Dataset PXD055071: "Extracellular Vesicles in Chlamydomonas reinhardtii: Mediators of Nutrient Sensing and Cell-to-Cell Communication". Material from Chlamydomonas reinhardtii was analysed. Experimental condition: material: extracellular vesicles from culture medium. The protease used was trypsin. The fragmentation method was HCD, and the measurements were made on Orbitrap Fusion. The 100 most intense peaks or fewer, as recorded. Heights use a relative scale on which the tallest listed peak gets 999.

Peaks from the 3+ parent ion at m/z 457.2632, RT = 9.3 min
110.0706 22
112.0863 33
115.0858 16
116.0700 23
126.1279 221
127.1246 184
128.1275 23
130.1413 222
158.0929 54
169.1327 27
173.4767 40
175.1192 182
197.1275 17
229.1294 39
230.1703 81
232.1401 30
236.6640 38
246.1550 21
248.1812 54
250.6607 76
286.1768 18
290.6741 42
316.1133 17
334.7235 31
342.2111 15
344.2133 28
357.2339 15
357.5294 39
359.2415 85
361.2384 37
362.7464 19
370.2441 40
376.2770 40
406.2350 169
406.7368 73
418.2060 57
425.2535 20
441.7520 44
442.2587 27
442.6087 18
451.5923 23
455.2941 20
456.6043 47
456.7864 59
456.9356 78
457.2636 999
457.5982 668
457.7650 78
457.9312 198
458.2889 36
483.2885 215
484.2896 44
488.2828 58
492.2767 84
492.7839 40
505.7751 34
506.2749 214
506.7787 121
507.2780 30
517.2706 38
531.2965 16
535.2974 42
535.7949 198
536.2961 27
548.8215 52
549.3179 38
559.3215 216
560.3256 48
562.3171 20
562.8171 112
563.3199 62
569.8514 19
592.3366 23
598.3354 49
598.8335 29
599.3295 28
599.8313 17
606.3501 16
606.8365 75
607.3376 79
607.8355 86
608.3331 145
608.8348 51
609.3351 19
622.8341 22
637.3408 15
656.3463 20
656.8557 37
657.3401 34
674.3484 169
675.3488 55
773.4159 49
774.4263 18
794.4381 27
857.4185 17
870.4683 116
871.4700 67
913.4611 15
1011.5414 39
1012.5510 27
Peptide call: [TMT6plex]-NRPVDAELAR [near certain]
Formula: C55[13C]4H101N18[15N]O18; Error: +0.1 ppm; Bonds covered: 9 of 9; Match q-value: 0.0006; Organism: Chlamydomonas reinhardtii; Precursor neutral mass: 1368.768 Da; Cleavage: one end was not made by the enzyme; Residues the ladder does not order: none
Annotation:
ion	m/z
imm(R-NH3)	112.0863
reporter	126.1279
reporter	127.1246
reporter	128.1275
reporter	130.1413
y1-NH3+	158.0929
int PV-CO	169.1327
y1+	175.1192
int PV	197.1275
y2-NH3+	229.1294
whole tag	230.1703
y2+	246.1550
b2++	250.6607
b3-NH3++	290.6741
int DAE	316.1133
y3-NH3+	342.2111
b1+	344.2133
y3+	359.2415
b5++	406.2350
b5++ iso1	406.7368
b6++	441.7520
p-NH3+++	451.5923
p+++	457.2636
p+++ iso1	457.5982
p+++ iso2	457.9312
b2-NH3+	483.2885
b2-NH3+ iso1	484.2896
y4+	488.2828
b7++	506.2749
b7++ iso1	506.7787
b7++ iso2	507.2780
y5+	559.3215
y5+ iso1	560.3256
b8++	562.8171
b8++ iso1	563.3199
b9++	598.3354
b9++ iso1	598.8335
b9++ iso2	599.3295
b9++ iso3	599.8313
y6+	674.3484
y6+ iso1	675.3488
y7+	773.4159
y7+ iso1	774.4263
b5-NH3+	794.4381
y8+	870.4683
y8+ iso1	871.4700
b7+	1011.5414
b7+ iso1	1012.5510